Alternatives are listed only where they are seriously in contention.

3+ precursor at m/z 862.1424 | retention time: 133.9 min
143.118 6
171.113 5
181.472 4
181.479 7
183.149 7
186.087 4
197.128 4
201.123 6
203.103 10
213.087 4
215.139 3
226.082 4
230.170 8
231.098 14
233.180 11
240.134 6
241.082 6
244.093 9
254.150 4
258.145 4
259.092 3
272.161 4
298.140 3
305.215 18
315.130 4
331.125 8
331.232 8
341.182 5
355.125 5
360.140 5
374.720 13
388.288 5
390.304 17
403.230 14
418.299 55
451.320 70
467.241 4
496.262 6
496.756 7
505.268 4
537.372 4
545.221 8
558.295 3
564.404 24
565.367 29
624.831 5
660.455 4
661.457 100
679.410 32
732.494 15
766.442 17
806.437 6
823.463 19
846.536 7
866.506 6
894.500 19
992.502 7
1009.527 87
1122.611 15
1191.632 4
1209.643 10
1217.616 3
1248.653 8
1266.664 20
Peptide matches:
1) (tmtpro)-IFNSGADLSGITEENAPLK(tmtpro) | 99%
Modifications: a TMTpro tag on the N-terminus and a TMTpro tag on K19; From protein: Alpha-1-antitrypsin 1-5 (Serpina1e, Q00898); Residues: 329-347; Observed mass: 2583.405 Da
Peak labels:
m/z 451.320: y_1+
m/z 564.404: y_2+
m/z 661.457: y_3+
m/z 331.232: y_3++
m/z 732.494: y_4+
m/z 846.536: y_5+
m/z 418.299: b_1+
m/z 565.367: b_2+
m/z 679.410: b_3+
m/z 766.442: b_4+
m/z 823.463: b_5+
m/z 894.500: b_6+
m/z 1009.527: b_7+
m/z 1122.611: b_8+
m/z 1209.643: b_9+
m/z 1266.664: b_10+
m/z 806.437: b_5-NH3+
m/z 992.502: b_7-NH3+
m/z 1191.632: b_9-H2O+
m/z 1248.653: b_10-H2O+
m/z 390.304: a_1+
m/z 537.372: a_2+
m/z 866.506: a_6+
m/z 143.118: int. GI-CO
m/z 171.113: int. GI
m/z 186.087: int. NA
m/z 197.128: int. IT-H2O
m/z 201.123: int. LS
m/z 203.103: int. TE-CO
m/z 213.087: int. TE-H2O
m/z 215.139: int. IT
m/z 226.082: int. EN-H2O
m/z 231.098: int. TE
m/z 240.134: int. LSG-H2O
m/z 241.082: int. EE-H2O
m/z 244.093: int. EN
m/z 254.150: int. GIT-H2O
m/z 258.145: int. LSG
m/z 259.092: int. EE
m/z 272.161: int. GIT
m/z 315.130: int. ENA
m/z 331.125: int. SGAD
m/z 360.140: int. TEE
m/z 305.215: cleaved tag

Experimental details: Species in the dataset: Homo sapiens and Mus musculus. Experimental condition: run type: fraction series; material: hippocampus; tmt channels: wild type and Crbn knockout mice (4 each); fraction: 10. Protein cleavage by trypsin. Fragment spectra were generated by HCD and measured on Orbitrap Eclipse.